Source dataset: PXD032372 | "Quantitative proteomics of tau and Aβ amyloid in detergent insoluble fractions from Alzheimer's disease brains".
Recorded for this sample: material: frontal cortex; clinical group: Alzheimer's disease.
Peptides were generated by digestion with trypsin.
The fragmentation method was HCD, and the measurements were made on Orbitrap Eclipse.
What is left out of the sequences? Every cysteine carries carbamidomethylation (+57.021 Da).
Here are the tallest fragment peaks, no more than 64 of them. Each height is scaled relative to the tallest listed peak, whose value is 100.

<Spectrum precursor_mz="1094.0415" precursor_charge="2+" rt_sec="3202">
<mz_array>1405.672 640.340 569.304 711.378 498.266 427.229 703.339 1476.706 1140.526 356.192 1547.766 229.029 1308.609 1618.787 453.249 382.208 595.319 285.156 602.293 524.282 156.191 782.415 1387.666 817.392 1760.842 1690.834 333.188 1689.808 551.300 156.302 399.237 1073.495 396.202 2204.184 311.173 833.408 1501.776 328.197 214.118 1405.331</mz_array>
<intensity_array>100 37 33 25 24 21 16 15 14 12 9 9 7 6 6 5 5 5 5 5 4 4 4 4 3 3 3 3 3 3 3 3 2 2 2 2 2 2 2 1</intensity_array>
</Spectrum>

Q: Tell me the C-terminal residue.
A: Arginine, i.e. R.

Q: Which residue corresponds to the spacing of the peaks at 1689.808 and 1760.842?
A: Difference 71.034, in line with alanine (A) (residue mass 71.037).

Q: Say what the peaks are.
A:
m/z 333.188: y3 +SAR
m/z 602.293: y6 +PGD
m/z 1140.526: y12
m/z 1308.609: y14 +PA
m/z 1405.672: y15 +P
m/z 703.339: y15^2
m/z 1476.706: y16 +A
m/z 1618.787: y18 +AA
m/z 1689.808: y19 +A
m/z 1760.842: y20 +A
m/z 214.118: b3 +AAA
m/z 285.156: b4 +A
m/z 356.192: b5 +A
m/z 427.229: b6 +A
m/z 498.266: b7 +A
m/z 569.304: b8 +A
m/z 640.340: b9 +A
m/z 711.378: b10 +A
m/z 782.415: b11 +A
m/z 1387.666: y15-H2O
m/z 328.197: a5
m/z 399.237: a6
m/z 311.173: int(AAAP)

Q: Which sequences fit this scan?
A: AAAAAAAAAAAPPAPPEGASPGDSAR
Posterior probability: 0.99

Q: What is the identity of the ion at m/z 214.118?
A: The ion b3 accounts for m/z 214.118: the first 3 residues (AAA), charge 1+.

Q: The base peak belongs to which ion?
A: That peak, m/z 1405.672, is y15: the last 15 residues (PPAPPEGASPGDSAR), charge 1+.